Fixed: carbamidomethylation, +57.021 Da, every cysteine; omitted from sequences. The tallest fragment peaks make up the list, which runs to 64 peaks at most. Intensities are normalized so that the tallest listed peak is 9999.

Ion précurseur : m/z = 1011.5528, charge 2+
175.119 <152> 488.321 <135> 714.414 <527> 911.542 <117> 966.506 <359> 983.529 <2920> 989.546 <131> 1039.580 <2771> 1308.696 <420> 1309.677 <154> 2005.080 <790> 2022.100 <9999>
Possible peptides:
1. RTNQAAIIDPVEPETVLR (uncertain, 60%)
Explained peaks:
* 175.119 = y1
* 488.321 = y4
* 714.414 = y6
* 966.506 = b9-17
* 983.529 = b9
* 1039.580 = y9
* 1308.696 = b12
* 2022.100 = prec

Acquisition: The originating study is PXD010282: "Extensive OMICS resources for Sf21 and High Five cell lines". The study's record names Spodoptera frugiperda and Trichoplusia ni. Sample details: strain: High Five; material: cells; extract: tryptic peptides, high pH reversed-phase prefractionated; method: MaxQuant Andromeda peak list, HCD FTMS. The digestion used trypsin. The peak lists were processed by MaxQuant, which moves fragments of known charge to their 1+ m/z.